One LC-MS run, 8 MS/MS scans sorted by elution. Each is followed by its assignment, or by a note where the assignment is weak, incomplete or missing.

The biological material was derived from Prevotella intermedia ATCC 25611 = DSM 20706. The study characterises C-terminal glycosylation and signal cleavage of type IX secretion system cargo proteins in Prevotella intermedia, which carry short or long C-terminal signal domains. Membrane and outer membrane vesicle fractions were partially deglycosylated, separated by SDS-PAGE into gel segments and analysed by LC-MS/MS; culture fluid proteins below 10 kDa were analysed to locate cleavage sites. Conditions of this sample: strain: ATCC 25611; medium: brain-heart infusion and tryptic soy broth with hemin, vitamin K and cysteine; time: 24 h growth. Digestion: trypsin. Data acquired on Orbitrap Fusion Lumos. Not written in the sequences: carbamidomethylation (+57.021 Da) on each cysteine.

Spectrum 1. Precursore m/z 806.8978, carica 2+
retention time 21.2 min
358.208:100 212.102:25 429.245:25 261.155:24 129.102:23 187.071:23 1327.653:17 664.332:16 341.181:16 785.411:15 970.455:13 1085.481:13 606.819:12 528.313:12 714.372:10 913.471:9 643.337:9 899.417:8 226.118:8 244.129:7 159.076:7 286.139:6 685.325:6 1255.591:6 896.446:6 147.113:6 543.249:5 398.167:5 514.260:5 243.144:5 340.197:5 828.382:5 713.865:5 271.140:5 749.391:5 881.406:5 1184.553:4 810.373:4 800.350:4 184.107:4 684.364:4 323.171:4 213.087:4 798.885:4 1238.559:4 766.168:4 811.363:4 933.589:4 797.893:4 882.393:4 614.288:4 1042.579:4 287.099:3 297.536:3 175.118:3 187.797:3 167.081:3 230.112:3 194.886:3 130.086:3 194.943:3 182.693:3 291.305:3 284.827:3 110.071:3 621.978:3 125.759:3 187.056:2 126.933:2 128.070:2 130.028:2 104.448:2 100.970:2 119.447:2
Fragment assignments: 147.113 y1 +K, 261.155 y2 +N, 358.208 y3 +P, 429.245 y4 +A, 528.313 y5 +V, 643.337 y6 +D, 714.372 y7 +A, 785.411 y8 +A, 913.471 y9 +Q, 606.819 y12++ +GNK, 1327.653 y13 +N[Deamidated], 664.332 y13++, 713.865 y14++ +V, 749.391 y15++ +A, 187.071 b2 +DA, 286.139 b3 +V, 828.382 b8, 899.417 b9 +A, 970.455 b10 +A, 1085.481 b11 +D, 543.249 b11++, 1184.553 b12 +V, 1255.591 b13 +A, 129.102 y1-H2O, 130.086 y1-NH3, 243.144 y2-H2O, 244.129 y2-NH3, 340.197 y3-H2O, 341.181 y3-NH3, 896.446 y9-NH3, 810.373 b8-H2O, 811.363 b8-NH3, 881.406 b9-H2O, 882.393 b9-NH3, 1238.559 b13-NH3, 159.076 a2, 797.893 p-H2O++, 184.107 PN-CO internal, 212.102 PN internal, 271.140 QAA internal, 287.099 N[Deamidated]GN internal
Proposed sequence: DAVN[Deamidated]GNKQAADVAPNK
How sure: 0.98
Close rivals: none
PTMs: deamidation on N4 | Precursor error: -2.6 ppm | Explained intensity: 81% | Residues whose order the peaks leave open: G5-K7

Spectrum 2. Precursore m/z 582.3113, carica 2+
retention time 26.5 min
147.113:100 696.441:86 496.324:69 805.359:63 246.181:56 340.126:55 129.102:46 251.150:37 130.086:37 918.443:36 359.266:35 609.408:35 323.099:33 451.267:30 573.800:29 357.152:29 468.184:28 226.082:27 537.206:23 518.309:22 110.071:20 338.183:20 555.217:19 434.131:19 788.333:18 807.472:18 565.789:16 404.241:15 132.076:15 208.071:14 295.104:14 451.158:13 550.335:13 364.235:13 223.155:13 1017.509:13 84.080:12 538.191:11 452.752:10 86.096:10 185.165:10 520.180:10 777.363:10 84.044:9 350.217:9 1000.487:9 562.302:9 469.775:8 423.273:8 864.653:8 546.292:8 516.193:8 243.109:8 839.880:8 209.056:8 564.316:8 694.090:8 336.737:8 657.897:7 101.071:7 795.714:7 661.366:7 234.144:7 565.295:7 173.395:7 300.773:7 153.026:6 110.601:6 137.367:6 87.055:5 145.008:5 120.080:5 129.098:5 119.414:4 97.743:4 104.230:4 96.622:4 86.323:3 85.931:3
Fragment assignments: 147.113 y1 +K, 246.181 y2 +V, 359.266 y3 +I, 496.324 y4 +H, 609.408 y5 +I, 696.441 y6 +S, 469.775 y8++ +NQ, 226.082 b2 +[Glu->pyro-Glu]-EN, 340.126 b3 +N, 468.184 b4 +Q, 555.217 b5 +S, 805.359 b7 +IH, 918.443 b8 +I, 1017.509 b9 +V, 129.102 y1-H2O, 130.086 y1-NH3, 807.472 y7-NH3, 404.241 y7-NH3++, 208.071 b2-H2O, 209.056 b2-NH3, 323.099 b3-NH3, 451.158 b4-NH3, 537.206 b5-H2O, 538.191 b5-NH3, 788.333 b7-NH3, 1000.487 b9-NH3, 84.044 a1, 777.363 a7, 573.800 p-NH3++, 223.155 IH-CO internal, 243.109 NQ internal, 251.150 IH internal, 338.183 SIH internal, 350.217 HIV internal, 357.152 NNQ internal, 364.235 IHI internal, 451.267 SIHI internal, 84.080 K-NH3 immonium, 86.096 L/I immonium, 87.055 N immonium, 101.071 Q immonium, 110.071 H immonium
Proposed sequence: [Glu->pyro-Glu]-ENNQSIHIVK
How sure: 0.75
Close rivals: none

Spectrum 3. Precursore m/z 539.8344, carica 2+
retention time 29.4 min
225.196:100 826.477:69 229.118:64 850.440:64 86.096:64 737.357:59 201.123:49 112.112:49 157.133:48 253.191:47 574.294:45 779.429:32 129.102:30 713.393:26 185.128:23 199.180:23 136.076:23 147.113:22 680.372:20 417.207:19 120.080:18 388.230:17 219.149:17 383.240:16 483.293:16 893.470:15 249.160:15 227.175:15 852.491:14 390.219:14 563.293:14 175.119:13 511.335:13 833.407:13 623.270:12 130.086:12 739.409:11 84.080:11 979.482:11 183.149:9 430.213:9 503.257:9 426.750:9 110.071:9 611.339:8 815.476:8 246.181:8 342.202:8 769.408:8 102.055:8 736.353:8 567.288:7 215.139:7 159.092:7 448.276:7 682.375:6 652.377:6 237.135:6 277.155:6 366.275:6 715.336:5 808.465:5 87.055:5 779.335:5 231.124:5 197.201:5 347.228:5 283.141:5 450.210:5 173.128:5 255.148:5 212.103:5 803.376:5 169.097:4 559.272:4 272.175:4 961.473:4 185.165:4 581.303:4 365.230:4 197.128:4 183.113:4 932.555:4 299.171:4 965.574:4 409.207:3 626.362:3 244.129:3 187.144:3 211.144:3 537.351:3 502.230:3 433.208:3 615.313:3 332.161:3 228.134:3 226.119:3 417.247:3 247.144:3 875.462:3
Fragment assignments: nothing assigned
Proposed sequence: unidentified

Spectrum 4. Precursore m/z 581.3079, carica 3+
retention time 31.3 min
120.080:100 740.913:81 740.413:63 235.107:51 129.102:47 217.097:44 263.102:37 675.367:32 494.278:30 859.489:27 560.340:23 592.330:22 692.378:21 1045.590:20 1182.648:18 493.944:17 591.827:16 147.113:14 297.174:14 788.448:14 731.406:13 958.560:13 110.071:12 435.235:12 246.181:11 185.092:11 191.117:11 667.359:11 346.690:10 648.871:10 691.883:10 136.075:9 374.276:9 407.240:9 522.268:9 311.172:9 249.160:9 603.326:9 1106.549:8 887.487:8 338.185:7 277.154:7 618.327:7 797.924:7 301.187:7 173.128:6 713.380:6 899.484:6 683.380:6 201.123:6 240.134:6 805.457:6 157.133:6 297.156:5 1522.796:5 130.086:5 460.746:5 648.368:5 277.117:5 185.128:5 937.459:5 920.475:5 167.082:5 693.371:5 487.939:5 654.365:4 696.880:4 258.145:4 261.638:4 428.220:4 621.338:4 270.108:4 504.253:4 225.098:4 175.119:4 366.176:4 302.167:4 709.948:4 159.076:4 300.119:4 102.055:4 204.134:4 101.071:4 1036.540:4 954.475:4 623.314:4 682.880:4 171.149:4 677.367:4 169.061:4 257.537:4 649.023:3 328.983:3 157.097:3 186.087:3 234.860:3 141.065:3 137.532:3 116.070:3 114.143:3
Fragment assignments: 147.113 y1 +K, 246.181 y2 +V, 374.276 y3 +K, 560.340 y5 +GE, 675.367 y6 +N[Deamidated], 338.185 y6++, 788.448 y7 +L, 859.489 y8 +A, 958.560 y9 +V, 1045.590 y10 +S, 1182.648 y11 +H, 591.827 y11++, 648.368 y12++ +I, 691.883 y13++ +S, 740.413 y14++ +P, 493.944 y14+++, 797.924 y15++ +D, 263.102 b2 +FD, 954.475 b9, 129.102 y1-H2O, 130.086 y1-NH3, 682.880 y13-H2O++, 731.406 y14-H2O++, 235.107 a2, 157.097 PS-CO internal, 157.133 AL-CO internal, 167.082 PS-H2O internal, 173.128 SI-CO internal, 185.092 PS internal, 185.128 AL internal, 201.123 SI internal, 225.098 HS internal, 240.134 EK-H2O internal, 258.145 EK internal, 300.119 DPS internal, 435.235 PSIH internal, 522.268 PSIHS internal, 621.338 PSIHSV internal, 102.055 E immonium, 110.071 H immonium, 120.080 F immonium, 494.278 y14+++ M+1, 592.330 y11++ M+1, 740.913 y14++ M+1
Proposed sequence: FDPSIHSVALN[Deamidated]GEKVK
How sure: 0.99
Close rivals: none
PTMs: deamidation on N11 | Precursor error: -1.6 ppm | Explained intensity: 69% | Residues whose order the peaks leave open: G12-E13

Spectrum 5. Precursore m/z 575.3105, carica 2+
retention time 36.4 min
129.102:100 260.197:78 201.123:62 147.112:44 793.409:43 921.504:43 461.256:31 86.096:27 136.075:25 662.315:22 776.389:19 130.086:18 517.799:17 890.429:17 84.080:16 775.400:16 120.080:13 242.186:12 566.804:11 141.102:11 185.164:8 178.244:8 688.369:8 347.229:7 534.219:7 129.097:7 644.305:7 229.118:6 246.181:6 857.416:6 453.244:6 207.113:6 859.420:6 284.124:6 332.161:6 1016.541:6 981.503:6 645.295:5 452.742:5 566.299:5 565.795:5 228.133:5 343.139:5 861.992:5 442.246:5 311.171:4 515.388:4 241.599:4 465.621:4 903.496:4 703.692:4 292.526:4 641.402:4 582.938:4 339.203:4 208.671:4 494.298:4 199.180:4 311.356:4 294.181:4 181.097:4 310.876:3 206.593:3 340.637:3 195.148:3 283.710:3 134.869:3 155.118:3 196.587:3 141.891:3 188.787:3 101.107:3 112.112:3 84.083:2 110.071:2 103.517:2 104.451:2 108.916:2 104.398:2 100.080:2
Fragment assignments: 147.112 y1 +K, 260.197 y2 +L, 793.409 y6, 921.504 y7 +K, 461.256 y7++, 517.799 y8++ +I, 229.118 b2 +DI, 688.369 b5 +KW[Dioxidation]L, 775.400 b6 +S, 890.429 b7 +D, 129.102 y1-H2O, 130.086 y1-NH3, 242.186 y2-H2O, 776.389 y6-NH3, 903.496 y7-H2O, 452.742 y7-NH3++, 339.203 b3-H2O, 201.123 a2, 566.804 p-NH3++, 332.161 W[Dioxidation]L internal, 534.219 W[Dioxidation]LSD internal, 84.080 K-NH3 immonium, 86.096 L/I immonium, 101.107 K immonium, 453.244 y7-NH3++ M+1
Proposed sequence: DIKW[Dioxidation]LSDLK
How sure: 0.90
Close rivals: none
PTMs: dioxidation on W4 | Precursor error: -1.1 ppm | Explained intensity: 67% | Residues whose order the peaks leave open: W4-L5

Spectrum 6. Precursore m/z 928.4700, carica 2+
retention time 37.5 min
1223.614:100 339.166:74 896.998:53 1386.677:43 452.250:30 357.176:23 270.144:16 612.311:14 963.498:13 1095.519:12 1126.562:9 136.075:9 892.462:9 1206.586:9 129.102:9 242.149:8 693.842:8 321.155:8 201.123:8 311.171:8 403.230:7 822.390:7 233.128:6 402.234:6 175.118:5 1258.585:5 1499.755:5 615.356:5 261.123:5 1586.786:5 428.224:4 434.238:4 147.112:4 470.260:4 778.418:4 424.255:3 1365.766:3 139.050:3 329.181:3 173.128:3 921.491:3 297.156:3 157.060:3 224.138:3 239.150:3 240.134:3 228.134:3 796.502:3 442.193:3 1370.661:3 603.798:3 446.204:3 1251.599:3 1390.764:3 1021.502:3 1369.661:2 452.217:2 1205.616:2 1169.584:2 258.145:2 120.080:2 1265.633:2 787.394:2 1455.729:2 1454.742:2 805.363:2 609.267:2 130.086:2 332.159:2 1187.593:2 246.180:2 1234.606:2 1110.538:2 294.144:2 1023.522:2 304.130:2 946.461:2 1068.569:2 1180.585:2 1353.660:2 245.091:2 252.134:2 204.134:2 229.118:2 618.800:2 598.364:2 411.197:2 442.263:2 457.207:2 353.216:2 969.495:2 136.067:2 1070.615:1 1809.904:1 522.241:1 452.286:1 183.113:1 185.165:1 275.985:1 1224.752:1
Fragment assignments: 147.112 y1 +K, 402.234 y4 +PGT, 615.356 y6 +GR, 778.418 y7 +Y, 892.462 y8 +N, 963.498 y9 +A, 1126.562 y10 +Y, 1223.614 y11 +P, 612.311 y11++, 1386.677 y12 +Y, 693.842 y12++, 1499.755 y13 +I, 1586.786 y14 +S, 157.060 b2 +[Acetyl]-GG, 270.144 b3 +I, 357.176 b4 +S, 470.260 b5 +I, 129.102 y1-H2O, 130.086 y1-NH3, 1206.586 y11-NH3, 603.798 y11-NH3++, 1369.661 y12-NH3, 139.050 b2-H2O, 252.134 b3-H2O, 339.166 b4-H2O, 452.250 b5-H2O, 946.461 b9-H2O, 242.149 a3, 329.181 a4, 442.263 a5, 173.128 IS-CO internal, 183.113 IS-H2O internal, 201.123 IS internal, 233.128 YP-CO internal, 240.134 GIS-H2O internal, 258.145 GIS internal, 261.123 YP internal, 332.159 PYA internal, 446.204 PYAN internal, 609.267 PYANY internal, 136.075 Y immonium, 1370.661 y12-NH3 M+1
Proposed sequence: [Acetyl]-GGISIYPYANYGRPGTK
How sure: 0.85
Close rivals: none
PTMs: acetylation on the N-terminus | Precursor error: -0.5 ppm | Explained intensity: 69% | Residues whose order the peaks leave open: G1-G2, G12-R13, P14-T16

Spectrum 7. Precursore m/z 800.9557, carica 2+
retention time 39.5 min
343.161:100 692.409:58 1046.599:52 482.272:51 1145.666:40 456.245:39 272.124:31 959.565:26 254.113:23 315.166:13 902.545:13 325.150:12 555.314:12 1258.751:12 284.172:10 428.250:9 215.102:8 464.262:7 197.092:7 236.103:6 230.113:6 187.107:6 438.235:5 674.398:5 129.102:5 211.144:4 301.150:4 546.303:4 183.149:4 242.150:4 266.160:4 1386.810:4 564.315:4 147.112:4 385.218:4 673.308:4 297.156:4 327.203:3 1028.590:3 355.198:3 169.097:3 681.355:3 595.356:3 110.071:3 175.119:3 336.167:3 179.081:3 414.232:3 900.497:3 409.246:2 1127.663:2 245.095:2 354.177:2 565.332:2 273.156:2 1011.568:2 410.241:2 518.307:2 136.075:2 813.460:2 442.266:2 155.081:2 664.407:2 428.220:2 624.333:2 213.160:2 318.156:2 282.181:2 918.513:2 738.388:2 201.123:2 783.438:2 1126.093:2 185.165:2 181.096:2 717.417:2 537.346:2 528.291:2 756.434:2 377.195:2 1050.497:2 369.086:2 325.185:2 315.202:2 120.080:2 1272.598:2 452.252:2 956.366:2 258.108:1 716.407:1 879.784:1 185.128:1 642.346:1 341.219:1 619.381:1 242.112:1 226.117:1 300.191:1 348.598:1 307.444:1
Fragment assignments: 147.112 y1 +K, 284.172 y2 +H, 385.218 y3 +T, 482.272 y4 +P, 595.356 y5 +L, 692.409 y6 +P, 902.545 y8 +PI, 959.565 y9 +G, 1046.599 y10 +S, 1145.666 y11 +V, 1258.751 y12 +I, 1386.810 y14 +GA, 215.102 b2 +[Acetyl]-AT, 272.124 b3 +G, 343.161 b4 +A, 456.245 b5 +I, 555.314 b6 +V, 642.346 b7 +S, 129.102 y1-H2O, 266.160 y2-H2O, 464.262 y4-H2O, 674.398 y6-H2O, 1028.590 y10-H2O, 1127.663 y11-H2O, 197.092 b2-H2O, 254.113 b3-H2O, 325.150 b4-H2O, 438.235 b5-H2O, 624.333 b7-H2O, 681.355 b8-H2O, 187.107 a2, 315.166 a4, 428.250 a5, 155.081 GP internal, 183.149 PI-CO internal, 185.128 AI internal, 185.165 IV-CO internal, 211.144 PI internal, 213.160 IV internal, 230.113 TGA internal, 242.112 SGP internal, 242.150 GAI internal, 282.181 IVS-H2O internal, 300.191 IVS internal, 318.156 PTH-H2O internal, 336.167 PTH internal, 341.219 GAIV internal, 355.198 SGPI internal, 409.246 PLPT internal, 546.303 PLPTH internal, 619.381 PIPLPT internal, 110.071 H immonium
Proposed sequence: [Acetyl]-ATGAIVSGPIPLPTHK
How sure: 0.85
Close rivals: none
PTMs: acetylation on the N-terminus | Precursor error: -1.0 ppm | Explained intensity: 86% | Residues whose order the peaks leave open: A1-T2, P9-I10

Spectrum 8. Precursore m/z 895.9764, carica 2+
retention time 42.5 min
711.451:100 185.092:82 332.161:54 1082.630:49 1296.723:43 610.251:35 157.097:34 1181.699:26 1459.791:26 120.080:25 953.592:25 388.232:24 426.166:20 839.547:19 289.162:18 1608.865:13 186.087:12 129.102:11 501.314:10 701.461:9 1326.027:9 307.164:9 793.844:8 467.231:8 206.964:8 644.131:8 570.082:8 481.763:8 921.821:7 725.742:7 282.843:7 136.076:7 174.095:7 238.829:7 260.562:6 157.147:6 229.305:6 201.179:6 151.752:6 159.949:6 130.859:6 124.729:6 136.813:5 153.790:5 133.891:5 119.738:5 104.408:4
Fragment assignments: 289.162 y3 +GGR, 388.232 y4 +V, 501.314 y5 +I, 711.451 y7 +PL, 839.547 y8 +K, 953.592 y9 +N, 1082.630 y10 +E, 1181.699 y11 +V, 1296.723 y12 +D, 1459.791 y13 +Y, 185.092 b2 +[Delta:H(2)C(2)]-SA, 332.161 b3 +F, 610.251 b5 +YD, 157.097 a2, 426.166 FYD internal, 120.080 F immonium, 136.076 Y immonium
Proposed sequence: [Delta:H(2)C(2)]-SAFYDVENKPLIVGGR
How sure: 0.85
Close rivals: none
PTMs: an acetaldehyde adduct on the N-terminus | Precursor error: +1.1 ppm | Explained intensity: 73% | Residues whose order the peaks leave open: S1-A2, P10-L11, G14-R16